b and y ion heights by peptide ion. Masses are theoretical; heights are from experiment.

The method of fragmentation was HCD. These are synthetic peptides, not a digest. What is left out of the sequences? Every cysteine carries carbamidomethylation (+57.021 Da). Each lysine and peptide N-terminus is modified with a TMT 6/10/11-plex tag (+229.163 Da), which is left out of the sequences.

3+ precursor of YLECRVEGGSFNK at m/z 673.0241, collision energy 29
376.276 100 y1
393.234 55 b1
476.250 20 b5++
490.319 44 y2
506.318 41 b2
590.305 23 b7++
611.841 6 y9++
635.360 78 b3
637.387 25 y3
690.843 8 b10++
691.856 66 y10++
724.419 12 y4
756.377 14 y11++
781.441 17 y5
795.391 8 b4
812.919 27 y12++
821.398 17 b12++
838.462 62 y6
967.505 36 y7
1066.573 16 y8

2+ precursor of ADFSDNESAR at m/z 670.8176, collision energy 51
175.119 99 y1
246.156 10 y2
301.207 23 b1
333.188 26 y3
416.234 100 b2
462.231 6 y4
563.303 21 b3
576.274 23 y5
650.335 12 b4
691.301 2 y6
765.362 43 b5
879.405 11 b6
925.401 5 y8

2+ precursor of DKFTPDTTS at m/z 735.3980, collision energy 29
207.098 3 y2
345.197 14 b1
475.789 29 b4++
520.225 9 y5
581.829 100 b6++
621.273 1 y6
632.353 26 b7++
682.877 26 b8++
702.455 2 b2
849.523 3 b3
950.571 8 b4
1125.599 3 y8
1162.651 2 b6

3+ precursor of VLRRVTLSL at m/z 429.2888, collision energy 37
132.102 100 y1
219.134 76 y2
299.716 10 b3++
329.239 24 b1
377.766 21 b4++
422.772 5 y7++
427.300 7 b5++
442.323 17 b2
477.824 33 b6++
479.314 2 y8++
534.366 17 b7++
577.882 7 b8++
598.424 2 b3
688.435 5 y6
954.641 2 b6

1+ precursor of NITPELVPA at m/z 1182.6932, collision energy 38
187.108 7 y2
344.213 100 b1
457.297 81 b2
558.345 93 b3
655.398 2 b4
784.440 69 b5
897.524 31 b6
996.593 6 b7

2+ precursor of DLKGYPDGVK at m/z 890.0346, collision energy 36
345.197 16 b1
376.276 40 y1
458.281 8 b2
475.344 2 y2
518.316 4 b5++
532.366 100 y3
624.355 20 b7++
647.393 8 y4
652.866 8 b8++
661.398 8 y8++
717.940 50 y9++
744.445 52 y5
815.539 18 b3
872.561 20 b4
907.509 8 y6
964.530 22 y7
1035.624 34 b5
1247.704 60 b7
1304.725 4 b8
1321.788 4 y8
1403.793 12 b9
1434.872 4 y9

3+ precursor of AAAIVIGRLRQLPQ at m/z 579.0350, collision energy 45
147.076 36 y1
244.129 93 y2
301.207 19 b1
357.213 3 y3
372.244 29 b2
443.282 100 b3
491.324 8 b8++
540.835 1 y9++
547.866 3 b9++
556.366 93 b4
590.370 2 y10++
625.917 14 b10++
641.373 4 y5
646.912 1 y11++
655.434 39 b5
682.430 8 y12++
689.946 3 b11++
717.949 4 y13++
754.457 6 y6
768.518 7 b6
825.540 1 b7
967.580 3 y8
1080.664 2 y9
1179.732 3 y10
1292.816 4 y11

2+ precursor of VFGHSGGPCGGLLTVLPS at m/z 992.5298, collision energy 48
203.103 85 y2
329.239 73 b1
476.307 42 b2
533.328 100 b3
564.777 48 b9++
593.287 42 b10++
621.798 94 b11++
670.387 64 b4
678.340 6 b12++
757.419 30 b5
814.441 27 b6
871.462 55 b7
1242.589 6 b11

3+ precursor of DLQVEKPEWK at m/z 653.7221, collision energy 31
345.197 23 b1
346.202 2 y3++
376.276 12 y1
394.729 4 y4++
458.281 12 b2
562.355 25 y2
573.358 45 y5++
586.358 100 b6++
634.884 3 b7++
637.879 17 y6++
685.408 15 b4
687.413 17 y7++
691.398 5 y3
699.406 34 b8++
751.443 15 y8++
788.450 65 y4
792.445 8 b9++
807.985 28 y9++
814.451 24 b5
1171.709 4 b6
1274.751 2 y6

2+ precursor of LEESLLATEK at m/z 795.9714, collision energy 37
343.254 60 b1
376.276 80 y1
472.297 61 b2
505.318 36 y2
601.339 68 b3
606.366 62 y3
677.403 82 y4
688.371 94 b4
790.487 50 y5
801.456 100 b5
903.571 22 y6
914.540 87 b6
985.577 53 b7
990.603 34 y7
1086.624 16 b8
1119.646 21 y8
1215.667 14 b9
1248.688 26 y9

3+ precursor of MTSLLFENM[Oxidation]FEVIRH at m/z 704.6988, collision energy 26
156.077 46 y1
312.178 40 y2
361.211 3 b1
400.724 6 y6++
425.262 22 y3
462.258 7 b2
474.242 14 y7++
524.330 28 y4
531.263 27 y8++
549.290 8 b3
595.785 14 y9++
653.373 38 y5
662.374 53 b4
669.319 24 y10++
725.861 4 y11++
775.459 100 b5
800.441 46 y6
922.527 26 b6
947.477 17 y7
979.010 37 b14++
1051.570 23 b7
1061.520 15 y8
1165.612 7 b8
1190.562 7 y9
1312.648 3 b9
1337.631 4 y10